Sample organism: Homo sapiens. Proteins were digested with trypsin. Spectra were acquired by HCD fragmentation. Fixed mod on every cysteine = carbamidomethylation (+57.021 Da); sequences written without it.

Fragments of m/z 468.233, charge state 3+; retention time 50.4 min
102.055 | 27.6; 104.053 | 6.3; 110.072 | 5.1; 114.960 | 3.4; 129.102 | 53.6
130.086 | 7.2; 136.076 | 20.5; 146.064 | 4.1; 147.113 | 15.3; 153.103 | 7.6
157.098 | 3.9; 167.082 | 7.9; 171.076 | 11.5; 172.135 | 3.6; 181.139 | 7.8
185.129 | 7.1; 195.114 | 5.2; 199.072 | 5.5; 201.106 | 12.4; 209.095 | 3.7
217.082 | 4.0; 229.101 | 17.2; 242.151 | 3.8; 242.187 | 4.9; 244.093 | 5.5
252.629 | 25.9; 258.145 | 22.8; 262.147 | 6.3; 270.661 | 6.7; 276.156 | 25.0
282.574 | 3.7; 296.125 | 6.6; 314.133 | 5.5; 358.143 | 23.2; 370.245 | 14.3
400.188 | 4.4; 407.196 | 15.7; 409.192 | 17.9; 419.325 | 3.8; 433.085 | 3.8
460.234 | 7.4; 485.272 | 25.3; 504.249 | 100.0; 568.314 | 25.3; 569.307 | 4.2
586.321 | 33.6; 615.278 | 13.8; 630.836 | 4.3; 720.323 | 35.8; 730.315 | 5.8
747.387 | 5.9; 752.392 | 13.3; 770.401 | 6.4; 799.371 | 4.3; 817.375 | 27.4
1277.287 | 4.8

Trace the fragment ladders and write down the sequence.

The precursor has m/z 468.233 and charge 3+, which gives a neutral mass of 1401.677 Da.

y series, read from the C-terminus, beginning at water plus a proton (19.018):
y1 147.113: +128.095 = K
y2 276.156: +129.043 = E
y3 407.196: +131.040 = M
y4 504.249: +97.053 = P
y6 720.323: +216.074 = possibly D + T, or E + S (order not shown)
y7 817.375: +97.052 = P
Beyond the last y ion, up to the whole peptide (MH+): 585.31 = unidentified residues

b ladder as read from the N-terminus, with a proton (1.007) as the base:
b2 242.187: +241.180 = possibly K + L/I (order not shown)
b3 370.245: +128.058 = Q
b4 485.272: +115.027 = D
b5 586.321: +101.049 = T
b7 770.401: +184.080 = possibly P + S (order not shown)

The complement of y 720.323 lies 87.03 from b 770.401: S
The complement of y 504.249 lies 129.04 from b 770.401: E

Combined: <gap 241.180>QDTPSEPMEK. These steps give only the mass of each gap.

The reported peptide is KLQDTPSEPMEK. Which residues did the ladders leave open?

241.180 Da is KL, whose residues add up to 241.179.
The whole peptide comes to 1401.681 Da, against 1401.677 measured.

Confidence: 99%
Peak assignments:
* 147.113 = y1
* 276.156 = y2
* 407.196 = y3
* 504.249 = y4
* 252.629 = y4++
* 720.323 = y6
* 817.375 = y7
* 409.192 = y7++
* 242.187 = b2
* 370.245 = b3
* 485.272 = b4
* 586.321 = b5
* 770.401 = b7
* 129.102 = y1-H2O
* 130.086 = y1-NH3
* 258.145 = y2-H2O
* 615.278 = y5-H2O
* 799.371 = y7-H2O
* 400.188 = y7-H2O++
* 568.314 = b5-H2O
* 752.392 = b7-H2O
* 199.072 = internal DT-H2O
* 201.106 = internal PM-CO
* 217.082 = internal DT
* 229.101 = internal PM
* 242.151 = internal LQ
* 244.093 = internal QD
* 296.125 = internal DTP-H2O
* 314.133 = internal DTP
* 358.143 = internal EPM
* 102.055 = imm E
* 104.053 = imm M